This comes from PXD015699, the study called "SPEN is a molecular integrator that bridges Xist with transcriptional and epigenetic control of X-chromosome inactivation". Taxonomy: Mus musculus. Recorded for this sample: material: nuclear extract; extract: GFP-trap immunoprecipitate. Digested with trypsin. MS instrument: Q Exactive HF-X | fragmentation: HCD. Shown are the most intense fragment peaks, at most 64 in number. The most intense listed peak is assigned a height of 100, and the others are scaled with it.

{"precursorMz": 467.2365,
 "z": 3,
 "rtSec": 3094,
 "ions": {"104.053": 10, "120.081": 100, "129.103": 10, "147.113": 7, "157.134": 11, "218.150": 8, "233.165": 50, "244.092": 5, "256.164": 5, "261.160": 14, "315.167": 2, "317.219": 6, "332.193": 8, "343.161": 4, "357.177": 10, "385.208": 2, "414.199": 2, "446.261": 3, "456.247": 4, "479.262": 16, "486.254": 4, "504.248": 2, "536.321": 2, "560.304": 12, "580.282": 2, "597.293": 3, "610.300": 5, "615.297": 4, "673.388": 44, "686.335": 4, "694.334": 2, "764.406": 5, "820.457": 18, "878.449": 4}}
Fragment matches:
mz,ion
486.254,y4
615.297,y5 +E
686.335,y6 +A
256.164,b3 +AAL
385.208,b4 +E
Call: AALEDTLAETEAR[+10.0083] [fairly high, 90%]
Mass error: +0.8 ppm
Intensity explained: 5%
Bond coverage: 5 of 12
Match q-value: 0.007
Precursor neutral mass: 1398.688 Da